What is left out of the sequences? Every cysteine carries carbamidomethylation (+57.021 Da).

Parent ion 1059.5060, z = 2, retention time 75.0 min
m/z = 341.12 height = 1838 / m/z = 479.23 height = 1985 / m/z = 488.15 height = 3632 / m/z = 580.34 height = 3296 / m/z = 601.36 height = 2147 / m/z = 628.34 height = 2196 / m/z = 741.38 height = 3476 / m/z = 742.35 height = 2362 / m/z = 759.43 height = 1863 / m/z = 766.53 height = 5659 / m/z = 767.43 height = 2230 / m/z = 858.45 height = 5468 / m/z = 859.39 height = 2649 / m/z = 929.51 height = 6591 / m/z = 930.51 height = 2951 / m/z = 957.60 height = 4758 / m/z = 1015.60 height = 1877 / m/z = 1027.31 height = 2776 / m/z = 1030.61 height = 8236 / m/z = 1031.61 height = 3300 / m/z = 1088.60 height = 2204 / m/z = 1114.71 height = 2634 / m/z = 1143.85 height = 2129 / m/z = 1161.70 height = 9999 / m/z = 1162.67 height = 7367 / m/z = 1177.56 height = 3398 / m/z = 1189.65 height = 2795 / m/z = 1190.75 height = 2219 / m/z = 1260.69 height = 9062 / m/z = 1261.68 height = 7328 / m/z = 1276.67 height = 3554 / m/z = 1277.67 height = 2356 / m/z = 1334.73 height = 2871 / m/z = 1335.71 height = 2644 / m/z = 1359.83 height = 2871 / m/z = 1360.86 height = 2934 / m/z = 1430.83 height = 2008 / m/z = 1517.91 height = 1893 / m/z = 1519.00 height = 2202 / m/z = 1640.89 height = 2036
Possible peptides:
#1 (+27.99)-NDVMLSAVVMTYWTNFAK (good)
Formula: C96H144N22O28S2
Theoretical neutral mass: 2116.9962 Da
Observed mass: 2116.997 Da
Residues the ladder does not order: N1-M4, N15-K18
Peak annotations:
m/z = 341.12 height = 1838 annotation = ? / m/z = 479.23 height = 1985 annotation = y4 / m/z = 488.15 height = 3632 annotation = b4 / m/z = 580.34 height = 3296 annotation = y5 / m/z = 601.36 height = 2147 annotation = b5 / m/z = 628.34 height = 2196 annotation = ? / m/z = 741.38 height = 3476 annotation = b7-H2O / m/z = 742.35 height = 2362 annotation = ? / m/z = 759.43 height = 1863 annotation = b7 / m/z = 766.53 height = 5659 annotation = y6 / m/z = 767.43 height = 2230 annotation = y6 iso1 / m/z = 858.45 height = 5468 annotation = b8 / m/z = 859.39 height = 2649 annotation = b8 iso1 / m/z = 929.51 height = 6591 annotation = y7 / m/z = 930.51 height = 2951 annotation = y7 iso1 / m/z = 957.60 height = 4758 annotation = b9 / m/z = 1015.60 height = 1877 annotation = ? / m/z = 1027.31 height = 2776 annotation = ? / m/z = 1030.61 height = 8236 annotation = y8 / m/z = 1031.61 height = 3300 annotation = y8 iso1 / m/z = 1088.60 height = 2204 annotation = b10 / m/z = 1114.71 height = 2634 annotation = ? / m/z = 1143.85 height = 2129 annotation = ? / m/z = 1161.70 height = 9999 annotation = y9 / m/z = 1162.67 height = 7367 annotation = y9 iso1 / m/z = 1177.56 height = 3398 annotation = ? / m/z = 1189.65 height = 2795 annotation = b11 / m/z = 1190.75 height = 2219 annotation = b11 iso1 / m/z = 1260.69 height = 9062 annotation = y10 / m/z = 1261.68 height = 7328 annotation = y10 iso1 / m/z = 1276.67 height = 3554 annotation = ? / m/z = 1277.67 height = 2356 annotation = ? / m/z = 1334.73 height = 2871 annotation = b12-H2O / m/z = 1335.71 height = 2644 annotation = ? / m/z = 1359.83 height = 2871 annotation = y11 / m/z = 1360.86 height = 2934 annotation = y11 iso1 / m/z = 1430.83 height = 2008 annotation = y12 / m/z = 1517.91 height = 1893 annotation = y13 / m/z = 1519.00 height = 2202 annotation = y13 iso1 / m/z = 1640.89 height = 2036 annotation = ?

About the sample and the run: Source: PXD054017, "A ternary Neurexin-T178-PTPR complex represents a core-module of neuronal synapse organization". Organisms in this study: Mus musculus and Rattus norvegicus. Conditions of this sample: material: brain membrane fraction; treatment: affinity purification with anti-NLGN2; method: Orbitrap Elite, CID top10. The protease here was trypsin. Fragment tolerance: 0.5 m/z.